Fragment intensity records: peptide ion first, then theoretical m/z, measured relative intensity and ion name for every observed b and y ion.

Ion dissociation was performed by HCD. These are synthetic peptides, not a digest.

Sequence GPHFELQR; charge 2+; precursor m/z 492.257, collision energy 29
155.08 7 b2
175.12 10 y1
292.14 20 b3
303.18 4 y2
415.22 100 y6^2
416.26 10 y3
439.21 4 b4
463.75 12 y7^2
545.30 29 y4
568.25 3 b5
681.34 2 b6
692.37 77 y5
809.39 2 b7
829.43 34 y6

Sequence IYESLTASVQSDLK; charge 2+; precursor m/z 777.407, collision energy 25
147.11 4 y1
260.20 6 y2
277.15 41 b2
375.22 2 y3
406.20 17 b3
462.26 11 y4
493.23 14 b4
590.31 14 y5
606.31 9 b5
639.33 4 y12^2
689.38 14 y6
707.36 5 b6
720.86 5 y13^2
776.41 43 y7
778.40 3 b7
847.45 50 y8
948.50 100 y9
1061.58 24 y10
1148.62 46 y11
1277.66 51 y12
1440.72 6 y13

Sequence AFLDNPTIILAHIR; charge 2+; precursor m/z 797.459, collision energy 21
175.12 10 y1
219.11 21 b2
288.20 8 y2
332.20 10 b3
425.26 20 y3
447.22 13 b4
496.30 27 y4
517.33 11 y9^2
561.27 32 b5
574.35 36 y10^2
609.38 30 y5
631.86 20 y11^2
658.32 3 b6
688.41 38 y12^2
722.47 44 y6
759.37 2 b7
761.94 6 y13^2
835.55 9 y7
872.45 13 b8
936.60 12 y8
985.54 8 b9
1033.65 100 y9
1098.62 7 b10
1147.69 18 y10
1169.66 4 b11
1262.72 21 y11
1306.72 4 b12
1375.81 3 y12

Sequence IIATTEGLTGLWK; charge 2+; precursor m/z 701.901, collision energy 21
147.11 7 y1
227.18 75 b2
298.21 25 b3
333.19 13 y2
399.26 12 b4
446.28 3 y3
500.31 4 b5
502.77 3 y9^2
503.30 11 y4
553.30 2 y10^2
588.82 15 y11^2
604.35 12 y5
629.35 8 b6
645.36 10 y12^2
686.37 4 b7
717.43 5 y6
774.45 29 y7
799.46 4 b8
900.50 3 b9
903.49 22 y8
957.53 2 b10
1004.54 26 y9
1070.61 4 b11
1105.59 32 y10
1176.63 100 y11
1256.69 3 b12
1289.71 3 y12

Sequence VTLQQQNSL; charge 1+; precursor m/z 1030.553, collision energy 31
201.12 80 b2
442.27 100 b4
461.24 45 y4
570.32 92 b5
589.29 46 y5
698.38 77 b6
717.35 24 y6
812.43 31 b7
899.46 29 b8

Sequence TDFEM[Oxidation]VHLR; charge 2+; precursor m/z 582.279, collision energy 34
175.12 58 y1
217.08 83 b2
288.20 56 y2
336.19 12 y5^2
364.15 20 b3
400.71 11 y6^2
425.26 100 y3
474.24 40 y7^2
493.19 11 b4
524.33 73 y4
531.76 12 y8^2
640.23 6 b5
671.37 53 y5
739.30 3 b6
800.41 52 y6
876.36 3 b7
947.48 31 y7
1062.50 8 y8

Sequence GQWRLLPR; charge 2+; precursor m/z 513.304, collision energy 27
175.12 50 y1
186.09 38 b2
272.17 65 y2
372.17 6 b3
385.26 27 y3
420.76 18 y6^2
498.34 51 y4
528.27 25 b4
641.35 13 b5
754.44 100 b6
851.49 31 b7

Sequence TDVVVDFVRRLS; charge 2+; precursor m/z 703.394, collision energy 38
217.08 57 b2
316.15 80 b3
375.24 8 y3
389.24 100 y6^2
415.22 20 b4
446.75 7 y7^2
496.29 8 y8^2
545.82 10 y9^2
594.33 13 b10^2
595.36 88 y10^2
629.31 2 b6
650.87 5 b11^2
652.87 5 y11^2
777.47 8 y6
892.50 5 y7
991.57 7 y8
1090.64 3 y9

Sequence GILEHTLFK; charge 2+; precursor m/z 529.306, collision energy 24
147.11 15 y1
171.11 26 b2
284.20 16 b3
294.18 14 y2
387.71 5 y6^2
407.27 4 y3
413.24 6 b4
444.25 100 y7^2
500.79 8 y8^2
508.31 13 y4
550.30 6 b5
645.37 30 y5
651.35 5 b6
764.43 11 b7
774.41 45 y6
887.50 66 y7
911.50 16 b8

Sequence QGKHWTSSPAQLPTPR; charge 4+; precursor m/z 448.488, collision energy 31
175.12 10 y1
235.64 19 y4^2
272.17 15 y2
373.22 7 y3
456.72 22 b8^2
470.27 100 y4
505.25 4 b9^2
540.76 23 b10^2
583.36 13 y5
604.79 6 b11^2
637.32 1 b5
711.41 2 y6
825.40 1 b7
912.43 3 b8
1080.52 2 b10

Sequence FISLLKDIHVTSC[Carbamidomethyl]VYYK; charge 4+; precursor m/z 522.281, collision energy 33
147.11 82 y1
261.16 55 b2
310.18 92 y2
348.19 16 b3
452.26 4 b12^3
461.28 14 b4
473.24 91 y3
534.32 42 b9^2
572.31 26 y4
578.78 25 y9^2
580.31 8 y14^3
583.85 14 b10^2
609.32 49 y15^3
634.37 20 b11^2
635.32 23 y10^2
647.02 5 y16^3
677.89 23 b12^2
692.83 14 y11^2
732.34 25 y5
756.88 39 y12^2
757.91 19 b13^2
813.42 55 y13^2
817.48 19 b7
819.37 43 y6
913.48 20 y15^2
920.42 100 y7
930.57 20 b8
1019.49 54 y8
1156.55 8 y9

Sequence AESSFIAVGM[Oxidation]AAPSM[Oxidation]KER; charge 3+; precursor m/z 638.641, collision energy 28
175.12 5 y1
201.09 67 b2
288.12 11 b3
304.16 1 y2
382.19 7 y6^2
417.71 1 y7^2
522.22 4 b5
526.75 4 y9^2
555.26 33 y10^2
604.79 34 y11^2
635.30 4 b6
640.31 82 y12^2
666.32 1 y5
696.85 67 y13^2
706.34 2 b7
763.38 55 y6
770.39 39 y14^2
805.41 1 b8
813.90 27 y15^2
834.41 14 y7
857.42 100 y16^2
905.45 15 y8
921.94 3 y17^2
1052.49 5 y9
1109.51 21 y10
1208.58 6 y11
1279.61 6 y12

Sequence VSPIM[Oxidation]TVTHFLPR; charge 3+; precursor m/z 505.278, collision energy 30
175.12 9 y1
187.11 28 b2
272.17 19 y2
335.20 13 y5^2
385.26 15 y3
385.72 6 y6^2
485.78 13 y8^2
532.32 32 y4
559.29 77 y9^2
615.84 47 y10^2
664.36 100 y11^2
669.38 19 y5
707.88 28 y12^2
770.43 30 y6
869.50 11 y7
970.55 23 y8
1117.58 13 y9

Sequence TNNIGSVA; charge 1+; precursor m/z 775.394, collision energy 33
216.10 93 b2
330.14 100 b3
443.22 21 b4
446.26 5 y5
500.25 6 b5
587.28 5 b6